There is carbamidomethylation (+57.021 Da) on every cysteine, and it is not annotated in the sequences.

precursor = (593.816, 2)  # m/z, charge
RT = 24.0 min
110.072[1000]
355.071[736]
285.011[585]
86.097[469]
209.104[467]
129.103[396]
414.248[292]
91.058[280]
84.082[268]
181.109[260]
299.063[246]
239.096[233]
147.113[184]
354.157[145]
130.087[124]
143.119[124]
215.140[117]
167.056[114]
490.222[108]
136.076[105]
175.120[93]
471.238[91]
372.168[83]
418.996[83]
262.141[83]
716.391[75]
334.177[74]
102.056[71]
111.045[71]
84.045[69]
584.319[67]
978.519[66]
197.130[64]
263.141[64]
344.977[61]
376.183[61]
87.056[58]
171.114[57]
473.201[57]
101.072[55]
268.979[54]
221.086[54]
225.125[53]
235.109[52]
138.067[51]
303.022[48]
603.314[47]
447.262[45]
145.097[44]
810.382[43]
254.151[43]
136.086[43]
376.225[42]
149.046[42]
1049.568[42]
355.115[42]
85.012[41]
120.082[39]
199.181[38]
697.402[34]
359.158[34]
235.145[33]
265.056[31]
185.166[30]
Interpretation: HAYVLINNDK
P(correct): 99%
Cleavages seen: 9 of 9
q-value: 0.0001
Measured neutral mass: 1185.617 Da
Stretches of unproven order: none
Peak identities:
y1 147.113
y2 262.141
y3 376.183
y4 490.222
y5 603.314
y6 716.391
y8 978.519
y9 1049.568
b2 209.104
b3 372.168
b4 471.238
b5 584.319
b6 697.402
y1-H2O 129.103
y1-NH3 130.087
y3-NH3 359.158
y4-NH3 473.201
b3-H2O 354.157
a2 181.109
int AY 235.109
int YV-CO 235.145
int YV 263.141
int AYV 334.177
int YVL 376.225
int AYVL 447.262
imm(K-NH3) 84.082
imm(L/I) 86.097
imm(N) 87.056
imm(H) 110.072
imm(Y) 136.076

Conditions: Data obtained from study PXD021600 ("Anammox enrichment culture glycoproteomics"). Organisms in this study: Candidatus Kuenenia stuttgartensis and Candidatus Brocadia sapporoensis. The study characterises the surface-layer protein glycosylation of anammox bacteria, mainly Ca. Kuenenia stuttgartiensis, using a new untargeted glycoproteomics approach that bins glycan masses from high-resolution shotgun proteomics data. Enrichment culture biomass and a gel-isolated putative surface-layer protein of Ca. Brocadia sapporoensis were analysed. Recorded for this sample: material: enrichment culture biomass. The proteins underwent trypsin digestion. Spectra from Q Exactive, fragmentation method HCD.